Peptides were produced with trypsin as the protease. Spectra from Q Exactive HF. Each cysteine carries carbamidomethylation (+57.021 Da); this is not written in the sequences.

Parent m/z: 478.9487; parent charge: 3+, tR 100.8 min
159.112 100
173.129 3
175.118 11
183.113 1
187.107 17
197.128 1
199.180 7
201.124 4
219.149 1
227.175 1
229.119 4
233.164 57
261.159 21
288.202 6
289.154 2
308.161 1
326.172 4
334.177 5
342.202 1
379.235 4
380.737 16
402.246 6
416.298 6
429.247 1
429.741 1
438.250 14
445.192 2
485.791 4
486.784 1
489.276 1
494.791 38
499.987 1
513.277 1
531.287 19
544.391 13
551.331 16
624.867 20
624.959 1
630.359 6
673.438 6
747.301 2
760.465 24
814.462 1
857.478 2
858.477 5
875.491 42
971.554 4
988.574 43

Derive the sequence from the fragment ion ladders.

The precursor ion at m/z 478.9487 carries charge 3+, so its neutral mass is 1433.824 Da.

y ions: C-terminus first, starting mass water plus a proton (19.018):
y1 175.118: +156.100 = R
y2 288.202: +113.084 = L/I
y3 416.298: +128.096 = K
y4 544.391: +128.093 = K
y5 673.438: +129.047 = E
y6 760.465: +87.027 = S
y7 875.491: +115.026 = D
y8 988.574: +113.083 = L/I
The whole peptide (MH+) lies 446.26 above the last y ion, matching a stretch of undetermined residues

b ladder (N-terminus first), start = proton (1.007):
b2 187.107: +186.100 = a gap that may be S + V (this step gives no order)
b3 334.177: +147.070 = F

Given the precursor mass, the b ion at 334.177 and the y ion at 988.574 break bonds that are 113.09 apart: L/I

These steps get as far as {186.100}FLLDSEKKLR, leaving the gaps open. L is written for L/I.

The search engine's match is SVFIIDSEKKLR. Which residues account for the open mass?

186.100 Da is SV, whose residues add up to 186.100.
Total: 1433.824 Da calculated, 1433.824 Da from the precursor.

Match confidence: 0.99
Interpreted peaks:
175.118 y1
288.202 y2
416.298 y3
544.391 y4
673.438 y5
760.465 y6
380.737 y6 2+
875.491 y7
438.250 y7 2+
988.574 y8
494.791 y8 2+
551.331 y9 2+
624.867 y10 2+
187.107 b2
334.177 b3
857.478 y7-H2O
971.554 y8-NH3
485.791 y8-H2O 2+
429.247 b4-H2O
159.112 a2
199.180 internal II-CO
201.124 internal ID-CO
227.175 internal II
229.119 internal ID
233.164 internal FI-CO
261.159 internal FI
342.202 internal IID
445.192 internal IDSE